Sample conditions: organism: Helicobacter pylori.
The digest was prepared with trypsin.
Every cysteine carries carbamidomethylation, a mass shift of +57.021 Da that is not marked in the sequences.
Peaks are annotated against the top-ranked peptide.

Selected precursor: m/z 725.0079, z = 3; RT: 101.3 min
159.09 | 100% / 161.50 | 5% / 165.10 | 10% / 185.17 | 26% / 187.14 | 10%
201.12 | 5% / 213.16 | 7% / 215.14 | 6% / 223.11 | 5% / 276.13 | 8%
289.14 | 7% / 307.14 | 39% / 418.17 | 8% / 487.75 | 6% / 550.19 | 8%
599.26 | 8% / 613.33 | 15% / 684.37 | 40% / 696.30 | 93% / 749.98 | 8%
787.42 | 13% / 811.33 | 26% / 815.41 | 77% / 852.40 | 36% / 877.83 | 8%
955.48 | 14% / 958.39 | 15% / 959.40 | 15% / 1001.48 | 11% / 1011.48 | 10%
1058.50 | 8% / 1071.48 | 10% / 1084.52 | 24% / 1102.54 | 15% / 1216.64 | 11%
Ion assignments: 307.14 (y(2) +CK), 599.26 (y(4) +YE), 696.30 (y(5) +P), 811.33 (y(6) +D), 958.39 (y(7) +F), 1071.48 (y(8) +L), 613.33 (b(5)), 684.37 (b(6) +A), 815.41 (b(7) +M), 1001.48 (b(8) +W), 1102.54 (b(9) +T), 289.14 (y(2)-H2O), 418.17 (y(3)-H2O), 1084.52 (b(9)-H2O), 787.42 (a(7)), 185.17 (int(VL-CO)), 187.14 (int(TL-CO)), 213.16 (int(VL)), 215.14 (int(TL)), 550.19 (int(PYEC)), 159.09 (imm W), 959.40 (y(7) iso1)
First choice: RVLEDAMWTLFDPYECK - near certain, 99%
Modified residues: only the fixed ones; Chemical formula: C98H145N23O29S2; Calculated mass: 2172.0020 Da; Error: -0.1 ppm; Backbone bonds with an ion: 10 of 16; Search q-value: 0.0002; Protein's organism: Helicobacter pylori; Observed mass: 2172.002 Da; Residues whose order the peaks leave open: R1-D5, Y14-E15, C16-K17